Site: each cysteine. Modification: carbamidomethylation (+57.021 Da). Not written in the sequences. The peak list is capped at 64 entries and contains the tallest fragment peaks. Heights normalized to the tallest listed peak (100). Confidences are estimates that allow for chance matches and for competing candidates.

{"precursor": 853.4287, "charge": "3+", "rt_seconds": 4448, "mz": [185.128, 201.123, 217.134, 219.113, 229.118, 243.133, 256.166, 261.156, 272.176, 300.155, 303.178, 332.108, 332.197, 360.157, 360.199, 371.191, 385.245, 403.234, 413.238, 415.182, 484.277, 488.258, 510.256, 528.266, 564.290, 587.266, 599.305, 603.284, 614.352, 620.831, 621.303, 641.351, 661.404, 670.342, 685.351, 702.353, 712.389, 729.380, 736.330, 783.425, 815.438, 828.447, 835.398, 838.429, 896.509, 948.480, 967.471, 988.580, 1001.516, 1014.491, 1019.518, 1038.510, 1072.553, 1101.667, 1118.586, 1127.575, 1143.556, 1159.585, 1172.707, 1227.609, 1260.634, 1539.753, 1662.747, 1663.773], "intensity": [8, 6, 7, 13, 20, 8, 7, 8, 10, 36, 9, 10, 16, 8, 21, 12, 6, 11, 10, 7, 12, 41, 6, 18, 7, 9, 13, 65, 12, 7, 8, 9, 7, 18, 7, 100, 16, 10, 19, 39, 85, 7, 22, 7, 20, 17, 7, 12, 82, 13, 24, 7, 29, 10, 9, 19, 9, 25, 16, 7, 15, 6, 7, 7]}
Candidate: LDALDLAAISEDATSAWLVDQGGAR
Match confidence: 99%
Elemental formula: C110H176N30O40
Calculated monoisotopic mass: 2557.2660 Da
Explained intensity: 64%
Protein: HupV protein (hoxC, Q79IP6)
Precursor neutral mass: 2557.264 Da
Residues the ladder does not order: L1-D2, S10-D12, G23-R25
Fragment assignments:
303.178 → y3 +GAR
360.199 → y4 +G
488.258 → y5 +Q
603.284 → y6 +D
702.353 → y7 +V
815.438 → y8 +L
1001.516 → y9 +W
1072.553 → y10 +A
1159.585 → y11 +S
1260.634 → y12 +T
229.118 → b2 +LD
300.155 → b3 +A
413.238 → b4 +L
528.266 → b5 +D
641.351 → b6 +L
712.389 → b7 +A
783.425 → b8 +A
896.509 → b9 +I
1227.609 → b12 +SED
510.256 → b5-H2O
1539.753 → b16-H2O
201.123 → a2
385.245 → a4
185.128 → int. AL
256.166 → int. LAA
332.108 → int. SED
371.191 → int. DLAA
415.182 → int. DALD
Probable second peptide in the scan: FAIAPENEAALLEAVALVDTQMNK [z=3] - b2 219.113, y2 261.156, b3 332.197, b4 403.234, y5 621.303, y6 736.330, y7 835.398, y8 948.480, b10 1014.491, y9 1019.518, y10 1118.586, b11 1127.575

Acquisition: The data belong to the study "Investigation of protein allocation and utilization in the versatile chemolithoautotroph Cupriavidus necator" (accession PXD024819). The sample originates from Cupriavidus necator H16. Experimental condition: strain: H16 (DSM 428); genome: GCA_000009285.2; material: whole cells; setting: chemostat steady state; medium: minimal medium, ammonium limitation (fructose carbon source); dilution rate: 0.25 per hour. enzyme=trypsin. The mass spectrometer used was Q Exactive HF, with HCD as the fragmentation method.